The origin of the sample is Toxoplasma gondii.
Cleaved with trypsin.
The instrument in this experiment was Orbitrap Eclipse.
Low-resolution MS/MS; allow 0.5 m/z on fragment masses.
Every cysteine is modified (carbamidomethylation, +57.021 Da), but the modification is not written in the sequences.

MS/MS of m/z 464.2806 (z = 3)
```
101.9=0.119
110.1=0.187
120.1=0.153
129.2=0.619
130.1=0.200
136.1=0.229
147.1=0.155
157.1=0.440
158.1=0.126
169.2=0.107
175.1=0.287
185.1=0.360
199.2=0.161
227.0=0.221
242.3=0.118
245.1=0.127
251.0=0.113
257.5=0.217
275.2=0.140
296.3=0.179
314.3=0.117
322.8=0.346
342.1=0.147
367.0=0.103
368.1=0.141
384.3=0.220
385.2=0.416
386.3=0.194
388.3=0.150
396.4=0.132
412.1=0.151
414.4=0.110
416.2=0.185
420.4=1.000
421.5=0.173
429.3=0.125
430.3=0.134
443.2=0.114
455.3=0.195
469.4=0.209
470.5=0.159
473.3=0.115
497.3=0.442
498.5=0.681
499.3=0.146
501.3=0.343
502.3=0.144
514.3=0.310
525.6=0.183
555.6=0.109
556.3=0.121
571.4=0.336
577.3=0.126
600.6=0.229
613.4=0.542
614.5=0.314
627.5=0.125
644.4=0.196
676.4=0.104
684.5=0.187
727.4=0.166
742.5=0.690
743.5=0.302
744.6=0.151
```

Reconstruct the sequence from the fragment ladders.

The precursor ion (m/z 464.2806, charge 3+) has a neutral mass of 1389.820 Da.

y ladder as read from the C-terminus, with water plus a proton (19.018) as the base:
y1 147.1: +128.1 = K/Q
y2 275.2: +128.1 = K/Q
y3 388.3: +113.1 = L/I
y4 501.3: +113.0 = L/I
y5 600.6: +99.3 = V
Last y ion to whole peptide (MH+): 790.2 = residues left unassigned

Take a proton (1.007) as the start and read the b series from the N-terminus:
b ion 384.3: +383.3 = residues left unassigned
b ion 497.3: +113.0 = L/I
b ion 644.4: +147.1 = maybe F, or M(+15.99)

b 644.4 plus y 600.6 differs from the neutral mass plus two protons by 146.8 = maybe F, or M(+15.99)

Putting the steps together: <383.3>L<147.1><146.8>VLL(K/Q)(K/Q). This is not a full sequence. Leu and Ile weigh the same, so both are written L.

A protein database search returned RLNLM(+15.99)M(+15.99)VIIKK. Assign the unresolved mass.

The gap of 383.3 is RLN, calculated 383.228.
The gap of 147.1 is M(+15.99), calculated 147.035.
The gap of 146.8 is M(+15.99), calculated 147.035.
Calculated mass 1389.820 Da; observed 1389.820 Da.

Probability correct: 99%
Peaks accounted for: [(129.2, "a1+ or y1-H2O+"), (147.1, "y1+"), (275.2, "y2+"), (322.8, "b5++"), (384.3, "b3+"), (388.3, "y3+"), (396.4, "b6++"), (497.3, "b4+"), (501.3, "y4+"), (600.6, "y5+"), (644.4, "b5+")]